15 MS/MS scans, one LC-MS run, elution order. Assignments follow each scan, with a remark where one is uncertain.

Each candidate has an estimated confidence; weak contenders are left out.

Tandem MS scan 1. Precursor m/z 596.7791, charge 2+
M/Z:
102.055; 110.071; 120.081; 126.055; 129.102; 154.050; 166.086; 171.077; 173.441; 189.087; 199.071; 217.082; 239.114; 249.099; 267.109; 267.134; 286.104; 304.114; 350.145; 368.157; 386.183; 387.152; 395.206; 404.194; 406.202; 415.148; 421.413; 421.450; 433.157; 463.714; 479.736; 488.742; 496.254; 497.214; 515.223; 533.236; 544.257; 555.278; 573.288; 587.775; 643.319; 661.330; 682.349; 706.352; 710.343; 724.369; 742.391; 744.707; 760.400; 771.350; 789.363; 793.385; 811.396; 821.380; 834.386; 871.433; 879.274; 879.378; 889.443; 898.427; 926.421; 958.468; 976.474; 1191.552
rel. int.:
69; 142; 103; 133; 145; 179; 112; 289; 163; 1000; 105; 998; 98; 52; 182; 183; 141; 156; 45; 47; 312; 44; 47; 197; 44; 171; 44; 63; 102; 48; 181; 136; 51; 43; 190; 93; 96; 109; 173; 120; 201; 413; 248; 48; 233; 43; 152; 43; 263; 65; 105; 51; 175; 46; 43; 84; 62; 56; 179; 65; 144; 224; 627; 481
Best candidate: SESEVKEHTF
Certainty: confident, 99%
Peak assignments:
102.055,immonium E
110.071,immonium H
120.081,immonium F
166.086,y1
189.087,a2
199.071,b2-H2O
217.082,b2
239.114,internal HT
249.099,internal EH-H2O
267.109,internal EH
267.134,y2
286.104,b3-H2O
304.114,b3
350.145,internal EHT-H2O
368.157,internal EHT
386.183,y3-H2O
395.206,internal KEH
404.194,y3
415.148,b4-H2O
433.157,b4
463.714,b8²⁺
479.736,y8-H2O²⁺
488.742,y8²⁺
496.254,internal KEHT
515.223,y4-H2O
533.236,y4
544.257,y9-H2O²⁺
587.775,prec-H2O²⁺
643.319,y5-H2O
661.330,y5
742.391,y6-H2O
760.400,y6
771.350,b7-H2O
789.363,b7
871.433,y7-H2O
889.443,y7
898.427,a8
926.421,b8
958.468,y8-H2O
976.474,y8

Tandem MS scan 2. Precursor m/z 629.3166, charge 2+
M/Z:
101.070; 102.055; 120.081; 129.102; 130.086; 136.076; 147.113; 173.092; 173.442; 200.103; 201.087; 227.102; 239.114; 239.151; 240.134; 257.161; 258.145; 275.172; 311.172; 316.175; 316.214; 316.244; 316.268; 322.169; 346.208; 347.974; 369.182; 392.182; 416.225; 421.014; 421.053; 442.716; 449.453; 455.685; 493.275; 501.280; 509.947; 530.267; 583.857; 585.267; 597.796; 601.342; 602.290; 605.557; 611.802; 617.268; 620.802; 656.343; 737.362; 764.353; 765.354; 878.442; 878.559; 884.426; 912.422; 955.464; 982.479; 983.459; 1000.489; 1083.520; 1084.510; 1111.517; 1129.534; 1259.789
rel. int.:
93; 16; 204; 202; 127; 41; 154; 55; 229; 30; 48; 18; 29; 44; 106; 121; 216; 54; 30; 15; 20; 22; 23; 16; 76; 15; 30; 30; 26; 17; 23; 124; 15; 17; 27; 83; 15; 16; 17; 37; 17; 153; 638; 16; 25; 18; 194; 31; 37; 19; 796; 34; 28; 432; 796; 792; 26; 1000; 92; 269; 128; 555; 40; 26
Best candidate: STARADYFAQK
Certainty: confident, 99%
Peak assignments:
101.070,immonium Q
120.081,immonium F
129.102,y1-H2O
130.086,y1-NH3
136.076,immonium Y
147.113,y1
173.092,internal TA
200.103,internal AQ
257.161,y2-H2O
258.145,y2-NH3
275.172,y2
346.208,y3
416.225,b4
493.275,y4
585.267,b6-NH3
602.290,b6
620.802,prec-NH3²⁺
656.343,y5
737.362,a7
765.354,b7
884.426,a8
912.422,b8
955.464,a9
983.459,b9
1083.520,a10
1111.517,b10

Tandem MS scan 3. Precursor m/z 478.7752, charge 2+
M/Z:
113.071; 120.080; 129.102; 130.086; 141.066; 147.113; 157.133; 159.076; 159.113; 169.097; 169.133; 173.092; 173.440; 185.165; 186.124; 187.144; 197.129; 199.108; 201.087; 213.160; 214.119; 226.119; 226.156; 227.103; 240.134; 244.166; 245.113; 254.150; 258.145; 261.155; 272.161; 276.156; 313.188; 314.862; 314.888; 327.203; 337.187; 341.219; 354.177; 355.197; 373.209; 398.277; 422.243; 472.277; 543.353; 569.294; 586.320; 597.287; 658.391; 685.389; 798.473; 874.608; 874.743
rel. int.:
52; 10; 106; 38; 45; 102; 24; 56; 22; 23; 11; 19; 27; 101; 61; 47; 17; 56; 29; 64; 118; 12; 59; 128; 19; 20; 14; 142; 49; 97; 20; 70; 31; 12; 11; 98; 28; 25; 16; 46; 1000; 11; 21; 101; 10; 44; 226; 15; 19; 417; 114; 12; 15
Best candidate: GTIVNVPEK
Certainty: confident, 99%
Peak assignments:
129.102,y1-H2O
130.086,y1-NH3
141.066,b2-H2O
147.113,y1
159.076,b2
169.133,internal VP-CO
185.165,internal IV-CO
186.124,internal VN-CO
197.129,internal VP
199.108,internal PE-CO
213.160,internal IV
214.119,internal VN
227.103,internal PE
244.166,a3
254.150,b3-H2O
258.145,y2-H2O
272.161,b3
276.156,y2
313.188,internal VNV
327.203,internal IVN
355.197,y3-H2O
373.209,y3
472.277,y4
569.294,y5-NH3
586.320,y5
685.389,y6
798.473,y7

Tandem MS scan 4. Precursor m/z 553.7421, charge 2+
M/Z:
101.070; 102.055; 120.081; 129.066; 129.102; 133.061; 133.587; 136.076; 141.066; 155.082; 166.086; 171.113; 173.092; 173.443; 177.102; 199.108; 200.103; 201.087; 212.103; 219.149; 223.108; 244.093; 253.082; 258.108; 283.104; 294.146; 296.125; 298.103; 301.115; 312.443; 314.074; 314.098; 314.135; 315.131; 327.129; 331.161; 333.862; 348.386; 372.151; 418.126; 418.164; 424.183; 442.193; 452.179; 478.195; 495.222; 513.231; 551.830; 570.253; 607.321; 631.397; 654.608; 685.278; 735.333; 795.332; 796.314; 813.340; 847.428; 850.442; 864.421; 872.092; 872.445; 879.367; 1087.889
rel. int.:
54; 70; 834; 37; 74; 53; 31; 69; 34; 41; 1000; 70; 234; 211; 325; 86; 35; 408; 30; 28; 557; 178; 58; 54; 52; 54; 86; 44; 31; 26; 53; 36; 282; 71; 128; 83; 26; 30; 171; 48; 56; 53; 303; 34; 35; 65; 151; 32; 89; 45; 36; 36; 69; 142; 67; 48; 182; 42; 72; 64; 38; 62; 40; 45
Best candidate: AEGNPTDQAGF
Certainty: confident, 99%
Peak assignments:
101.070,immonium Q
102.055,immonium E
120.081,immonium F
129.066,internal AG
166.086,y1
171.113,internal PT-CO
173.092,a2
199.108,internal PT
200.103,internal QA
201.087,b2
212.103,internal NP
223.108,y2
244.093,internal DQ
258.108,b3
283.104,internal EGN-H2O
294.146,y3
296.125,internal PTD-H2O
301.115,internal EGN
314.135,internal PTD
315.131,internal DQA
372.151,b4
442.193,internal PTDQ
452.179,b5-NH3
513.231,internal PTDQA
570.253,b6
685.278,b7
735.333,y7
795.332,b8-H2O
796.314,b8-NH3
813.340,b8

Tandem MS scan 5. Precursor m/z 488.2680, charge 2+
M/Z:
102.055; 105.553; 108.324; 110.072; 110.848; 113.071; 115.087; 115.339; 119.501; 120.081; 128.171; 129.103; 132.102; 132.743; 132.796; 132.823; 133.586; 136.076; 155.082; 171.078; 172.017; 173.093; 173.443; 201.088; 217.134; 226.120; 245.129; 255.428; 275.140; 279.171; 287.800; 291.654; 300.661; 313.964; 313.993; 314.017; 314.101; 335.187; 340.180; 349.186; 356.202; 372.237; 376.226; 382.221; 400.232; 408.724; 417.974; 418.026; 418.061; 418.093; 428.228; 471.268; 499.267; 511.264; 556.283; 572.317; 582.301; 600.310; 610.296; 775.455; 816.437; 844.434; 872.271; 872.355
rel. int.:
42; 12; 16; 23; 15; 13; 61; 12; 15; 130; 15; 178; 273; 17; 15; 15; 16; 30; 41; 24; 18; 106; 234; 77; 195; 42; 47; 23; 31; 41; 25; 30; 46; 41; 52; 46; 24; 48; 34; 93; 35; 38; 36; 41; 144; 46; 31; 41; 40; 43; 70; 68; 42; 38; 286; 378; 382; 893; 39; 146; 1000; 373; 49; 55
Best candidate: AEARATPFL
Certainty: confident, 99%
Peak assignments:
102.055,immonium E
120.081,immonium F
132.102,y1
173.093,a2
201.088,b2
217.134,internal PF-CO
245.129,internal PF
279.171,y2
291.654,b6-H2O²⁺
300.661,b6²⁺
340.180,b7-H2O²⁺
349.186,b7²⁺
376.226,y3
400.232,a4
428.228,b4
471.268,a5
499.267,b5
572.317,a6
582.301,b6-H2O
600.310,b6
775.455,y7
816.437,a8
844.434,b8

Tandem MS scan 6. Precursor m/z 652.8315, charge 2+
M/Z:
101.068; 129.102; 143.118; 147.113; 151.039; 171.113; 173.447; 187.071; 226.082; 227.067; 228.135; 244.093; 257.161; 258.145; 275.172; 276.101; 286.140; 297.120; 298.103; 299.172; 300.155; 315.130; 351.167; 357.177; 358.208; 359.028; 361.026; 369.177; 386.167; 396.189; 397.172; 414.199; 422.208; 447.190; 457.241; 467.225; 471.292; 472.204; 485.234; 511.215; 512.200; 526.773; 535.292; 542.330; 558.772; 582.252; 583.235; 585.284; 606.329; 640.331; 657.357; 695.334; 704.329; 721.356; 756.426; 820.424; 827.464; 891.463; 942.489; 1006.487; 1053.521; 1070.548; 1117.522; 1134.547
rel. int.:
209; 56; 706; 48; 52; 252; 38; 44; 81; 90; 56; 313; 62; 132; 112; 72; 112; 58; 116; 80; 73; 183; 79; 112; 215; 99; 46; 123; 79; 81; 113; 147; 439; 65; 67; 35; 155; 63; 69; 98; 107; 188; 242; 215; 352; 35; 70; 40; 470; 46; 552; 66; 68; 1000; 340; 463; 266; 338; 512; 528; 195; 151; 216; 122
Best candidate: AVQDAVDALM(+15.99)QK
Certainty: confident, 99%
Peak assignments:
129.102,y1-H2O
143.118,a2
147.113,y1
171.113,b2
187.071,internal DA
228.135,internal VQ
244.093,internal QD
257.161,y2-H2O
258.145,y2-NH3
275.172,y2
276.101,internal M(+15.99)Q
286.140,internal DAV
299.172,b3
300.155,internal DAL
315.130,internal QDA
357.177,internal AVDA
358.208,y3-CH4SO
396.189,b4-H2O
397.172,b4-NH3
414.199,b4
422.208,y3
447.190,internal DALM(+15.99)
457.241,a5
467.225,b5-H2O
471.292,y4-CH4SO
485.234,b5
535.292,y4
542.330,y5-CH4SO
558.772,y10-H2O²⁺
606.329,y5
657.357,y6-CH4SO
704.329,y6-NH3
721.356,y6
756.426,y7-CH4SO
820.424,y7
827.464,y8-CH4SO
891.463,y8
942.489,y9-CH4SO
1006.487,y9
1070.548,y10-CH4SO
1117.522,y10-NH3
1134.547,y10

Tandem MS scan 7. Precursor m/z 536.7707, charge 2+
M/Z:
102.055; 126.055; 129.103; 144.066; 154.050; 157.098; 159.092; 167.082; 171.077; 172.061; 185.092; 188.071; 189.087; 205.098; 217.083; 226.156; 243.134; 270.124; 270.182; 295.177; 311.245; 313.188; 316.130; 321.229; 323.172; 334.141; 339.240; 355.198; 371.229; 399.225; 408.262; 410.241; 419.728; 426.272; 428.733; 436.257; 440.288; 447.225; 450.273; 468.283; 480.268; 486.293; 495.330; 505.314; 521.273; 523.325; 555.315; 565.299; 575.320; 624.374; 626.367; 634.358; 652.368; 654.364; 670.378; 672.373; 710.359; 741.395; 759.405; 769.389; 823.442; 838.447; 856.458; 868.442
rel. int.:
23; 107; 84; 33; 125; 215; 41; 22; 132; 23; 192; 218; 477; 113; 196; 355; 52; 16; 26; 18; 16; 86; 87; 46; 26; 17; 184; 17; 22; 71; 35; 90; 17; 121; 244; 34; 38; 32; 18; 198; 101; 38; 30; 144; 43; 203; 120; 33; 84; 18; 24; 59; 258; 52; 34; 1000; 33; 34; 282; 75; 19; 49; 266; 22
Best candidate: SEPSPKIEW
Certainty: confident, 99%
Peak assignments:
102.055,immonium E
157.098,internal PS-CO
159.092,immonium W
167.082,internal PS-H2O
185.092,internal PS
189.087,a2
205.098,y1
217.083,b2
226.156,internal PK
243.134,internal IE
295.177,internal SPK-H2O
313.188,internal SPK
316.130,y2-H2O
334.141,y2
339.240,internal PKI
371.229,internal KIE
410.241,internal PSPK
419.728,y7-H2O²⁺
426.272,internal SPKI
428.733,y7²⁺
447.225,y3
468.283,internal PKIE
523.325,internal PSPKI
575.320,y4
652.368,internal PSPKIE
654.364,y5-H2O
672.373,y5
741.395,y6-H2O
759.405,y6
838.447,y7-H2O
856.458,y7
868.442,b8

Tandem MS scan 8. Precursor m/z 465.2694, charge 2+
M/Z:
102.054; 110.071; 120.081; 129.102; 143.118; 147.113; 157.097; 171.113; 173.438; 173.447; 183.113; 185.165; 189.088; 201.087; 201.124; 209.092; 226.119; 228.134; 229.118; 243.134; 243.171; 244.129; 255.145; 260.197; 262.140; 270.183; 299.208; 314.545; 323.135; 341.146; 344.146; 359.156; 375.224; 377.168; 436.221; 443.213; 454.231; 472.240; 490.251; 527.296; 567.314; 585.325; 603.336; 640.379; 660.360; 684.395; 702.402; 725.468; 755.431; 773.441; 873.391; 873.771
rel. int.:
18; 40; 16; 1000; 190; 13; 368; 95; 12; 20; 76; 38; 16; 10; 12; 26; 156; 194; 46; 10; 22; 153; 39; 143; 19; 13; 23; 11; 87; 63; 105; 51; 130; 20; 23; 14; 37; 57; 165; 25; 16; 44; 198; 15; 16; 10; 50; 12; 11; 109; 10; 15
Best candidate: GVAVLDDKL
Certainty: possible, 50%
Other contenders: GVAVIDDKL [possible, 50%]
Peak assignments (first sequence):
129.102,a2
143.118,internal VA-CO
157.097,b2
171.113,internal VA
201.124,internal LD-CO
228.134,b3
229.118,internal LD
243.171,y2-NH3
244.129,internal DK
260.197,y2
270.183,internal VAV
344.146,internal LDD
359.156,internal DDK
375.224,y3
443.213,internal VLDD
472.240,y4-H2O
490.251,y4
585.325,y5-H2O
603.336,y5
684.395,y6-H2O
702.402,y6
755.431,y7-H2O
773.441,y7

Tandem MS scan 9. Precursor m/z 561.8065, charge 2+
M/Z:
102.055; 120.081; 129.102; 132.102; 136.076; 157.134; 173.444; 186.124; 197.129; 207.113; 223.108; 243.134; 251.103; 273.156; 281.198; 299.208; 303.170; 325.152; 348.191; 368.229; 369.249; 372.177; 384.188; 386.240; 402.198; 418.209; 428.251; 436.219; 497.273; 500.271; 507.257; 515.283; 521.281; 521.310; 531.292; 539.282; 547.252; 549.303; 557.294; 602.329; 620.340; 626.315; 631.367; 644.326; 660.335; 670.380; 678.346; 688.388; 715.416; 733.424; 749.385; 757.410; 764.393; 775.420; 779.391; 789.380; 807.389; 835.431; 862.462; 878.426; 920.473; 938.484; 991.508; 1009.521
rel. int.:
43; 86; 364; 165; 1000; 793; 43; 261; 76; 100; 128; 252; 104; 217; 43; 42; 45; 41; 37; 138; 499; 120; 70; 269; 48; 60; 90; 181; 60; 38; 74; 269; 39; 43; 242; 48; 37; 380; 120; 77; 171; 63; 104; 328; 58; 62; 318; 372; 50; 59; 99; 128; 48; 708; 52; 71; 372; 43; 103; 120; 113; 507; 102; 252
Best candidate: LAYSGKLEEL
Certainty: confident, 99%
Peak assignments:
102.055,immonium E
132.102,y1
136.076,immonium Y
157.134,a2
186.124,internal GK
223.108,internal YS-CO
243.134,y2-H2O
251.103,internal YS
273.156,internal SGK
299.208,internal GKL
348.191,b3
372.177,y3-H2O
386.240,internal SGKL
428.251,internal GKLE
436.219,internal YSGK
500.271,internal KLEE
602.329,b6-H2O
620.340,b6
631.367,y5
670.380,y6-H2O
688.388,y6
715.416,b7-H2O
733.424,b7
757.410,y7-H2O
775.420,y7
862.462,b8
920.473,y8-H2O
938.484,y8
991.508,b9
1009.521,y9

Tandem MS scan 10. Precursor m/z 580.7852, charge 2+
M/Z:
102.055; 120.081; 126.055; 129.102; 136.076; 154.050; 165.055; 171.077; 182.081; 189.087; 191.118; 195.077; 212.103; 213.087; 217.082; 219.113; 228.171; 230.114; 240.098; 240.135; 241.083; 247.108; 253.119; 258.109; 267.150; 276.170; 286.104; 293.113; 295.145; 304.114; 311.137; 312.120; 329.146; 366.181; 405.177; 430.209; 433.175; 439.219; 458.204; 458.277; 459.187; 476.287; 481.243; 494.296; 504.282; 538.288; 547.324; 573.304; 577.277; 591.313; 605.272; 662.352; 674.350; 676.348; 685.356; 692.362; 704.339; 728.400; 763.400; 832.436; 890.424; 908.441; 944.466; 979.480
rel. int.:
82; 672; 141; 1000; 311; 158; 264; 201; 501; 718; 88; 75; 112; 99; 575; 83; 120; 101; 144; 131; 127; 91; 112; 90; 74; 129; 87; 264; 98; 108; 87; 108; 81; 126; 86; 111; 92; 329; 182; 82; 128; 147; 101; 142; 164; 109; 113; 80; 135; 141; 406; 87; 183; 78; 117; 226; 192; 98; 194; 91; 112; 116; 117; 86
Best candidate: QEAFFVKEY
Certainty: confident, 99%
Peak assignments:
102.055,immonium E
120.081,immonium F
136.076,immonium Y
182.081,y1
230.114,a2
240.098,b2-H2O
241.083,b2-NH3
258.109,b2
293.113,y2-H2O
311.137,b3-H2O
312.120,b3-NH3
329.146,b3
366.181,internal AFF
439.219,y3
458.204,b4-H2O
459.187,b4-NH3
481.243,b8-H2O²⁺
504.282,internal FVKE
538.288,y4
605.272,b5-H2O
685.356,y5
704.339,b6-H2O

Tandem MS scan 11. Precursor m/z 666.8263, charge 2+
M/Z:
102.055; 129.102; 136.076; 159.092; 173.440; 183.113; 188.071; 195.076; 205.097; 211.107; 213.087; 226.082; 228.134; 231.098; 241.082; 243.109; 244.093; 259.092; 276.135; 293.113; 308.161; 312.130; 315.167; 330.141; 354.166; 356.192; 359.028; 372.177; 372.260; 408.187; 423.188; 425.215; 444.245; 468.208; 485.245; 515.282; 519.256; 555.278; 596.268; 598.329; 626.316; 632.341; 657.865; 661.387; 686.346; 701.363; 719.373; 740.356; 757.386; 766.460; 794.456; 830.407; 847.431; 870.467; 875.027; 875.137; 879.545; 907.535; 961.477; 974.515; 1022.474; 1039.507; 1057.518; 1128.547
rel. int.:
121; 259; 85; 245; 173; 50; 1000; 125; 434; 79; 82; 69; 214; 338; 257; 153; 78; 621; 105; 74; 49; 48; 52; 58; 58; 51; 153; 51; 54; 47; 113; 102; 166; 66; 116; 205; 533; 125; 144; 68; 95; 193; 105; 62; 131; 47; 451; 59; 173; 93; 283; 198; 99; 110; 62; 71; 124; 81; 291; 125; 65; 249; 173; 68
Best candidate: EELNQSLKDAW
Certainty: confident, 99%
Peak assignments:
102.055,a1
159.092,immonium W
205.097,y1
228.134,internal LN
231.098,a2
241.082,b2-H2O
243.109,internal NQ
259.092,b2
276.135,y2
308.161,y5-NH3²⁺
312.130,internal NQS-H2O
315.167,internal KDA
330.141,internal NQS
354.166,b3-H2O
356.192,internal LNQ
372.177,b3
444.245,internal SLKD
468.208,b4-H2O
519.256,y4
596.268,b5-H2O
632.341,y5
701.363,y6-H2O
719.373,y6
830.407,y7-NH3
847.431,y7
961.477,y8
1039.507,b9-H2O
1057.518,b9
1128.547,b10

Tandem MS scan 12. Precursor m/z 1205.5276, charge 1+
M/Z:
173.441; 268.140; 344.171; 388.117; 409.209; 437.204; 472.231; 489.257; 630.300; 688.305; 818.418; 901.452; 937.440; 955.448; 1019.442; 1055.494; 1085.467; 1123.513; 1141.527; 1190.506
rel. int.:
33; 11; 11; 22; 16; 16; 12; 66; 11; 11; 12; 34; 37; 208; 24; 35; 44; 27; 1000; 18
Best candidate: (-17.03)-QEM(+15.99)ISEQRW
Certainty: probable, 90%
Peak assignments:
388.117,b3
437.204,b4-CH4SO
489.257,y3
688.305,y5-NH3
818.418,y6
901.452,y7-CH4SO
937.440,b8-CH4SO
1141.527,prec-CH4SO

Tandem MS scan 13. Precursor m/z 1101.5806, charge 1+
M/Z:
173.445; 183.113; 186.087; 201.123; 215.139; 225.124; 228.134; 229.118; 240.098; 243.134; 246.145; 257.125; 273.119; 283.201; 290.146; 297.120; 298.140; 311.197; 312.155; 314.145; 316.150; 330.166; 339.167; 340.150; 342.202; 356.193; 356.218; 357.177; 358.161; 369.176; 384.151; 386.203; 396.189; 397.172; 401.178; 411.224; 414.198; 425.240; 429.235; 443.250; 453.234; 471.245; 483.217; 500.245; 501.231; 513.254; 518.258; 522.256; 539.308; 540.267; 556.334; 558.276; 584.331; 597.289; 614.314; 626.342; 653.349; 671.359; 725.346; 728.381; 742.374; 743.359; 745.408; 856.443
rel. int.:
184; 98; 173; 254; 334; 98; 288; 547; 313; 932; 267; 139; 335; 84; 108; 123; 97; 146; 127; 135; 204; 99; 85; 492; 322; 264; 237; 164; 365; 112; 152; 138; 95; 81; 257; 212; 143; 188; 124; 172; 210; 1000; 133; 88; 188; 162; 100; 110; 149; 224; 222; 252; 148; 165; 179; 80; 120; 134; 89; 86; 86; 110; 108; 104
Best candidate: LELDLSGQQV
Certainty: confident, 99%
Peak assignments:
215.139,a2
228.134,y2-H2O
243.134,b2
246.145,y2
273.119,internal SGQ
298.140,internal DLS-H2O
314.145,internal GQQ
316.150,internal DLS
340.150,internal ELD-H2O
342.202,internal LDL
356.193,y3-H2O
356.218,b3
358.161,internal ELD
386.203,internal LSGQ
401.178,internal SGQQ
429.235,internal LDLS
443.250,a4
471.245,b4
500.245,y5-H2O
501.231,y5-NH3
518.258,y5
556.334,a5
584.331,b5
614.314,y6-NH3
653.349,b6-H2O
671.359,b6
728.381,b7
856.443,b8

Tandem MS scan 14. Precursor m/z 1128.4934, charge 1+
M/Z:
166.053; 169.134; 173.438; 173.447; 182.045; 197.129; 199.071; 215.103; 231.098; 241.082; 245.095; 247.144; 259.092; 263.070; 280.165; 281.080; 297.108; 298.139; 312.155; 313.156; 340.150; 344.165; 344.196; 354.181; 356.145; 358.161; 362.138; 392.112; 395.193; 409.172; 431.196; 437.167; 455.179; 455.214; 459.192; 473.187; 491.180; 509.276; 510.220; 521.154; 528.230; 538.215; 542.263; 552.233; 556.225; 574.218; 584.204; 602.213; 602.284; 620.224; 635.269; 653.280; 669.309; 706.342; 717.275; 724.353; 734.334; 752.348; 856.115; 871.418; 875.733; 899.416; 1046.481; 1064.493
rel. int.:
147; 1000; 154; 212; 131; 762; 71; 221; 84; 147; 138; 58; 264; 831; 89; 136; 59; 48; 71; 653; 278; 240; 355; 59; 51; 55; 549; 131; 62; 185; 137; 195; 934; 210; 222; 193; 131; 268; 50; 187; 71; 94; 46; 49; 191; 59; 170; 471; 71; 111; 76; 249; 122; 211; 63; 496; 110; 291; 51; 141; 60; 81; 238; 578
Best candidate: EEVDM(+15.99)PVFF
Certainty: confident, 99%
Peak assignments:
231.098,a2
259.092,b2
313.156,y2
344.165,internal M(+15.99)PV
344.196,internal PVF
358.161,b3
362.138,internal VDM(+15.99)
455.179,b4-H2O
459.192,internal VDM(+15.99)P
473.187,b4
491.180,internal EVDM(+15.99)
509.276,y4
556.225,b5-CH4SO
602.213,b5-H2O
620.224,b5
653.280,b6-CH4SO
717.275,b6
752.348,b7-CH4SO
899.416,b8-CH4SO
1064.493,prec-CH4SO

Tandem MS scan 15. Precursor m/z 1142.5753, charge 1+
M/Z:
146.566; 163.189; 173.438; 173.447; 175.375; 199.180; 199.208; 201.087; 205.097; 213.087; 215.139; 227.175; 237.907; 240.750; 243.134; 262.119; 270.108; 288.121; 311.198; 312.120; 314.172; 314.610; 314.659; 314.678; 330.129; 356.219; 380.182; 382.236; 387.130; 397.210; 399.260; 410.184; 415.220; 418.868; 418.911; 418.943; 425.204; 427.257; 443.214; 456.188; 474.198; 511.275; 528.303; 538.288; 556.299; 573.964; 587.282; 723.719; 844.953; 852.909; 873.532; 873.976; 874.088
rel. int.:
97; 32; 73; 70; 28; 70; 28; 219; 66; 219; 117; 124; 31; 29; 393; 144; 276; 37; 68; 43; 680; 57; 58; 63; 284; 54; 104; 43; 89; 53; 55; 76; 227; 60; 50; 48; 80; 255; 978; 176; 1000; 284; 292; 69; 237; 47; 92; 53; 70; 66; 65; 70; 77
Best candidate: LEAEIIPDGW
Certainty: confident, 99%
Peak assignments:
199.180,internal II-CO
201.087,internal EA
205.097,y1
213.087,internal PD
215.139,a2
227.175,internal II
243.134,b2
262.119,y2
270.108,internal PDG
312.120,internal EAE-H2O
314.172,b3
330.129,internal EAE
356.219,internal EII
415.220,a4
427.257,internal AEII
443.214,b4
456.188,y4-H2O
474.198,y4
528.303,a5
538.288,b5-H2O
556.299,b5
587.282,y5

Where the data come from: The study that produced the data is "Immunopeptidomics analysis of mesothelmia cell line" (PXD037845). Taxonomy: Homo sapiens. Protease: none. MS instrument: Orbitrap Fusion.